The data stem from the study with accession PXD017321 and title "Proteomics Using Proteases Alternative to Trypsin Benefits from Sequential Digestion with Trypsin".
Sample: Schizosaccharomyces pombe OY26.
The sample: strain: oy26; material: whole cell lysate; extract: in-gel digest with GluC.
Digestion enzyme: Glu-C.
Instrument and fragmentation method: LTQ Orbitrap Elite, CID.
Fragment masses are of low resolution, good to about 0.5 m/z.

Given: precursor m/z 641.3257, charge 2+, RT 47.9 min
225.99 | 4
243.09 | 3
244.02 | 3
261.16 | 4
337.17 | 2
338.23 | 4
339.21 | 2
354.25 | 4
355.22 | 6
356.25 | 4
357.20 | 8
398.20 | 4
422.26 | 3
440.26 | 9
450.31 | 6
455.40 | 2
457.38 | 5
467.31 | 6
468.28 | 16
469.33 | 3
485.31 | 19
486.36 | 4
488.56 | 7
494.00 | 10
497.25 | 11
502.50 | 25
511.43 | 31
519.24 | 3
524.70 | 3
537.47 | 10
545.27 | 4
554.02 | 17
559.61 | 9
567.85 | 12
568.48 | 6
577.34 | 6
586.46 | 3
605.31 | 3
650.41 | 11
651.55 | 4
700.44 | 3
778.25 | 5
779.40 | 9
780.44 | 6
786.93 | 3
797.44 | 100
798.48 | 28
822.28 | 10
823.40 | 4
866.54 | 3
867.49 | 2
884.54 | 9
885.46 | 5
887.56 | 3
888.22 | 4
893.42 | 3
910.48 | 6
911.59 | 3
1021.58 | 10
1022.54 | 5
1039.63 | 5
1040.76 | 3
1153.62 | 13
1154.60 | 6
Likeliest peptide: KNEIPNTSHLE, probability 0.99
Modified residues: none; Calculated monoisotopic mass: 1280.6361 Da; Matched intensity: 63%; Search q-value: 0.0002; Source protein: Phenylalanine--tRNA ligase alpha subunit (frs2, O42870); Protein positions: 18-28; Organism: Schizosaccharomyces pombe; Order not fixed by the main ion series: T7-S8
Assignments:
m/z 261.16: y2+
m/z 354.25: b3-H2O+
m/z 355.22: b3-NH3+
m/z 398.20: y3+
m/z 457.38: a4+
m/z 468.28: b4-NH3+
m/z 469.33: b4-NH3+ isotope
m/z 485.31: y4+ or b4+
m/z 502.50: b9-H2O++
m/z 511.43: b9++ or y9-H2O++
m/z 567.85: b10++
m/z 577.34: y10++
m/z 586.46: y5+
m/z 700.44: y6+
m/z 779.40: y7-H2O+ or b7-H2O+
m/z 797.44: y7+
m/z 798.48: y7+ isotope
m/z 866.54: b8-H2O+
m/z 884.54: b8+
m/z 885.46: b8+ isotope
m/z 893.42: y8-NH3+
m/z 910.48: y8+
m/z 911.59: y8+ isotope
m/z 1021.58: b9+
m/z 1039.63: y9+
m/z 1040.76: y9+ isotope
m/z 1153.62: y10+
m/z 1154.60: y10+ isotope